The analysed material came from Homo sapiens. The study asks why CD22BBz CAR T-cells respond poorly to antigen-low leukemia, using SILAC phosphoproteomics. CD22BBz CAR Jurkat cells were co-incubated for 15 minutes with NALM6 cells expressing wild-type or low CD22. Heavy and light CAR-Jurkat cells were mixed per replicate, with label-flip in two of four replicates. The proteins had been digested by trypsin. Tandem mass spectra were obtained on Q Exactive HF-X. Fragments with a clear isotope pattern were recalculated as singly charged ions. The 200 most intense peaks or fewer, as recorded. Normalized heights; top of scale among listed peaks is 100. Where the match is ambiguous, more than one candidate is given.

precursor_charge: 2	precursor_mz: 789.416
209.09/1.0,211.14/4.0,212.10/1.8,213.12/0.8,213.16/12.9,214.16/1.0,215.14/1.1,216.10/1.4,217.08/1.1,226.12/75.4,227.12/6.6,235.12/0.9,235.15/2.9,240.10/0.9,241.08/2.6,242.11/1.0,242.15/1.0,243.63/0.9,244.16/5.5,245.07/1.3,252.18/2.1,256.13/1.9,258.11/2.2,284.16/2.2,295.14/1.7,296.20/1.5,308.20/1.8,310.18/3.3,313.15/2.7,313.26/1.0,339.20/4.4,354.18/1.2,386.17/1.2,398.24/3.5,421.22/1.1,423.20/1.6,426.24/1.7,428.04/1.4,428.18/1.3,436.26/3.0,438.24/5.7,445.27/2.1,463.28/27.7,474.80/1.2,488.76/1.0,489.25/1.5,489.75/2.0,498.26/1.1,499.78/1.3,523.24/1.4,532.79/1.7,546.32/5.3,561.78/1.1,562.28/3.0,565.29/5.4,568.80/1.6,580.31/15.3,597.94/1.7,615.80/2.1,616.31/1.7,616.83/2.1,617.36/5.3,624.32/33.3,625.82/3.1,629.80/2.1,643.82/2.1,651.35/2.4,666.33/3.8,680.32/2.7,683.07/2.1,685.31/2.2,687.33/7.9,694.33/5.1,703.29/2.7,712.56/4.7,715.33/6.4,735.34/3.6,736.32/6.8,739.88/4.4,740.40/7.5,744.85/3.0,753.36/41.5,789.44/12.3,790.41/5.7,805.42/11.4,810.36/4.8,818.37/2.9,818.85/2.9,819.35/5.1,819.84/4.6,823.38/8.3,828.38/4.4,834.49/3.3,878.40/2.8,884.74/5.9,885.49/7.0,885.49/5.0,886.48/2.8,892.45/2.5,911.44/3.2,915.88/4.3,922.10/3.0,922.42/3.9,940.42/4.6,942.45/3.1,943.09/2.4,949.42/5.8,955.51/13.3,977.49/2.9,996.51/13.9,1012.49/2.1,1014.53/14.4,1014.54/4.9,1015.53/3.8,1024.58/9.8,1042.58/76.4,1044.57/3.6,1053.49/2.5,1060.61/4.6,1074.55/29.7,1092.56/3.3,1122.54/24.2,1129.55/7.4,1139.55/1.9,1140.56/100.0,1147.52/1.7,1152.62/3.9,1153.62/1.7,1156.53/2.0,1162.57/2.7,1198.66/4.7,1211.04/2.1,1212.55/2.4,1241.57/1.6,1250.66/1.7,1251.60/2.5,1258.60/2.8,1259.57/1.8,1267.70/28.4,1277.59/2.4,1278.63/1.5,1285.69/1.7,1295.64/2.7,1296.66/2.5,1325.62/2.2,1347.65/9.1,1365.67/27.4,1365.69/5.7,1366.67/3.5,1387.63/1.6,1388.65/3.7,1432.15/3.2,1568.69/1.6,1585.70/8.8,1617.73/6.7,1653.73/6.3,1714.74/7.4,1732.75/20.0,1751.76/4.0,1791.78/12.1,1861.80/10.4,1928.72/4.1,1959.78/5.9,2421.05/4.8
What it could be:
#1 VLPQPTNLAT(ph)PNTK(+4) (prob. 99%)
Elemental formula: C66H109[2H]4N18O24P | Monoisotopic mass: 1576.8164 Da | Explained intensity: 33% | Bond coverage: 7 of 13 | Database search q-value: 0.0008 | Species: Homo sapiens
Interpreted peaks:
252.18 → y2
463.28 → y4
715.33 → y6
942.45 → y8
1140.56 → y10
1365.67 → y12
739.88 → y13 2+
213.16 → b2
445.27 → y4-H2O
617.36 → y6-H3PO4
1042.58 → y10-H3PO4
1122.54 → y10-H2O
561.78 → y10-H2O 2+
1251.60 → y11-NH3
1267.70 → y12-H3PO4
1347.65 → y12-H2O
295.14 → PTN-H2O internal
313.15 → PTN internal
339.20 → LPQ internal
426.24 → PTNL internal
436.26 → LPQP internal
214.16 → b2 iso1
1366.67 → y12 iso1